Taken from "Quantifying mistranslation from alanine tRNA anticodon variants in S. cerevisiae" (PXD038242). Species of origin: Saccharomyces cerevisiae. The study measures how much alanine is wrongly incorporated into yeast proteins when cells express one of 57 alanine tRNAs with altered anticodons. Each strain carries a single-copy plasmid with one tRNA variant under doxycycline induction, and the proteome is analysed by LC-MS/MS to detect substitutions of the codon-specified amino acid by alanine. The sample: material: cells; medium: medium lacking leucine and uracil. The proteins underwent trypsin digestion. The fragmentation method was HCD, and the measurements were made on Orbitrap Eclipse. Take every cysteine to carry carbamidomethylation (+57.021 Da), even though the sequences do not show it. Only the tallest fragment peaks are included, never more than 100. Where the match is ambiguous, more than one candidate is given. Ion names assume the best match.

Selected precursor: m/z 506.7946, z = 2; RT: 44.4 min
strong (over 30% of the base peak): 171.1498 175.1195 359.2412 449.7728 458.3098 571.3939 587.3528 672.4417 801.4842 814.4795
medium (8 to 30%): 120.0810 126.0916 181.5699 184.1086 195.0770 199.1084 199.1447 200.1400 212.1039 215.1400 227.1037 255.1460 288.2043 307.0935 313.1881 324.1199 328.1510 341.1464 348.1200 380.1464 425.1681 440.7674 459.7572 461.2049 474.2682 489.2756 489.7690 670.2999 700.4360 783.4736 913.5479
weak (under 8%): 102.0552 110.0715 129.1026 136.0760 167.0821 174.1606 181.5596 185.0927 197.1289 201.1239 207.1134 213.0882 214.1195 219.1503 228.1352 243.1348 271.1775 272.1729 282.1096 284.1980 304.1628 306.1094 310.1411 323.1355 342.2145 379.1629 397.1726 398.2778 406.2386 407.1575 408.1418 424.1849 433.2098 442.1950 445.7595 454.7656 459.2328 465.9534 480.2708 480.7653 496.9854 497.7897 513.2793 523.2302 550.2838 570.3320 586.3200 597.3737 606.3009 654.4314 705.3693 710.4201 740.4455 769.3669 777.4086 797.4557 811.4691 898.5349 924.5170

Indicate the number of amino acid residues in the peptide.
The peptide has 9 residues.

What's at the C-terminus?
Arginine, R.

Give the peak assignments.
- y1 +R, 175.1195
- y2 +L, 288.2043
- y3 +A, 359.2412
- y4 +V, 458.3098
- y5 +L, 571.3939
- y6 +T, 672.4417
- y7 +E, 801.4842
- y8 +P, 898.5349
- y8^2, 449.7728
- b2 +NP, 212.1039
- b3 +E, 341.1464
- b4 +T, 442.1950
- y2-NH3, 271.1775
- y3-NH3, 342.2145
- y6-H2O, 654.4314
- y7-H2O, 783.4736
- y8-H2O^2, 440.7674
- b2-NH3, 195.0770
- b3-H2O, 323.1355
- b3-NH3, 324.1199
- b4-H2O, 424.1849
- b4-NH3, 425.1681
- a2, 184.1086
- parent-H2O^2, 497.7897
- internal TL-H2O, 197.1289
- internal PE-CO, 199.1084
- internal TL, 215.1400
- internal PE, 227.1037
- internal LVA, 284.1980
- internal PET-H2O, 310.1411
- internal PET, 328.1510
- imm. E, 102.0552

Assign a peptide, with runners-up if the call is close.
* NPETLVALR (confidence 99%)

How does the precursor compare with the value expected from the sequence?
The calculated m/z comes out at 506.7929, for an error of +3.3 ppm.

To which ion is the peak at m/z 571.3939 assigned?
That's y5 at m/z 571.3939, in other words the last 5 residues (LVALR), charge 1+.

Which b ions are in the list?
b2, b3 and b4.